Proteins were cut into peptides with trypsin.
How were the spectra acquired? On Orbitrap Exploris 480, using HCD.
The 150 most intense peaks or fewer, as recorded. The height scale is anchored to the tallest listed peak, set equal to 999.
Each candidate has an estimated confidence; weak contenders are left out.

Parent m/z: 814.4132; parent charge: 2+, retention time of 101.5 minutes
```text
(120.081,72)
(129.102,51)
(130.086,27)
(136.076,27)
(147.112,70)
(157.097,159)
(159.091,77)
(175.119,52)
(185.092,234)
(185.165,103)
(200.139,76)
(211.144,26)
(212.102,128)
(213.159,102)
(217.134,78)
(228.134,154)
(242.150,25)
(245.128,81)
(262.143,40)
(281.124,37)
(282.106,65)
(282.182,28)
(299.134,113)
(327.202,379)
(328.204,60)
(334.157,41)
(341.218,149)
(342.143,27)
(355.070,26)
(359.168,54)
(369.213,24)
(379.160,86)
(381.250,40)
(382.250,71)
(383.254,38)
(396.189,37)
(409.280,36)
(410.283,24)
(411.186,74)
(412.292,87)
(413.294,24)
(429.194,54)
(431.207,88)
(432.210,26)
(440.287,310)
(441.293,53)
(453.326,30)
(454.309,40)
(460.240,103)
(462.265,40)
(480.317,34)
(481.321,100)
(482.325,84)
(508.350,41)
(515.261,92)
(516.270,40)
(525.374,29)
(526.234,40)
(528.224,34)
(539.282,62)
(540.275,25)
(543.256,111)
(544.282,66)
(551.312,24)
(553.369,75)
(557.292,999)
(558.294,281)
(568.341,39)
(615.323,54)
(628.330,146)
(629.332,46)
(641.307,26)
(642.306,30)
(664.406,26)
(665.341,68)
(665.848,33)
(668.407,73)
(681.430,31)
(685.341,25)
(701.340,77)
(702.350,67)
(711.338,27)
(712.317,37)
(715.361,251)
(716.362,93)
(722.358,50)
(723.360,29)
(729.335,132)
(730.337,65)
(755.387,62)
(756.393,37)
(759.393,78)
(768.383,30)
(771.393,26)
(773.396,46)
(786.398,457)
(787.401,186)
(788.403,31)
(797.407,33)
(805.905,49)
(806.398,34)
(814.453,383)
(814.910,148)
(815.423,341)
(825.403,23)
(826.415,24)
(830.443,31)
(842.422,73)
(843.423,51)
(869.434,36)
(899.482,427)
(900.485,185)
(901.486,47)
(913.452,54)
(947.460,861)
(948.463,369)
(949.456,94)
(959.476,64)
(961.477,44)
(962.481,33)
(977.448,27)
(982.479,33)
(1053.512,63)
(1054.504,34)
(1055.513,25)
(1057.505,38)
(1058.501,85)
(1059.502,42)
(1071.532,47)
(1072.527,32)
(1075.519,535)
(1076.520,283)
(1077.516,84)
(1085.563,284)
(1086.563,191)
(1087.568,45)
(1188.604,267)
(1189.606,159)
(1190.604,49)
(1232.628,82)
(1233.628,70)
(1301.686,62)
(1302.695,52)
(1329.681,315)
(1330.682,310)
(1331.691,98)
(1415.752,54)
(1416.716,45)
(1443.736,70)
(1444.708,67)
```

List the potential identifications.
1. SPNPFWLASAPPTDK (prob. 99%)

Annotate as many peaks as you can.
- immonium F, 120.08
- y1-H2O, 129.10
- y1-NH3, 130.09
- y1, 147.11
- a2, 157.10
- immonium W, 159.09
- b2, 185.09
- int. PN, 212.10
- int. PF-CO, 217.13
- int. PF, 245.13
- y2, 262.14
- b3-H2O, 281.12
- b3-NH3, 282.11
- b3, 299.13
- int. FW, 334.16
- int. NPF, 359.17
- b4-NH3, 379.16
- b4, 396.19
- int. PPTD, 411.19
- int. PFW, 431.21
- int. PFW iso1, 432.21
- y4, 460.24
- a5, 515.26
- b5-NH3, 526.23
- y5-H2O, 539.28
- b5, 543.26
- y5, 557.29
- y5 iso1, 558.29
- y6, 628.33
- y6 iso1, 629.33
- int. PNPFW, 642.31
- y12++, 665.34
- y12++ iso1, 665.85
- a6, 701.34
- a6 iso1, 702.35
- y7, 715.36
- y7 iso1, 716.36
- b6, 729.34
- b6 iso1, 730.34
- int. PNPFWL, 755.39
- int. PNPFWL iso1, 756.39
- y8-H2O, 768.38
- y8, 786.40
- y8 iso1, 787.40
- y8 iso2, 788.40
- b7, 842.42
- b7 iso1, 843.42
- y9, 899.48
- y9 iso1, 900.49
- y9 iso2, 901.49
- b8, 913.45
- b9-H2O, 982.48
- b10-H2O, 1053.51
- b10, 1071.53
- b10 iso1, 1072.53
- y10, 1085.56
- y10 iso1, 1086.56
- y10 iso2, 1087.57
- y11, 1232.63
- y11 iso1, 1233.63
- y12, 1329.68
- y12 iso1, 1330.68
- y12 iso2, 1331.69
- y13, 1443.74
Probable second peptide in the scan: VLNLIQPQMESLSR (2+, m/z 814.44): y1 175.12, b2 213.16, b3 327.20, b4 440.29, y4 462.27, b5 553.37, b6 681.43, y8 947.46, y9 1075.52, y10 1188.60, y11 1301.69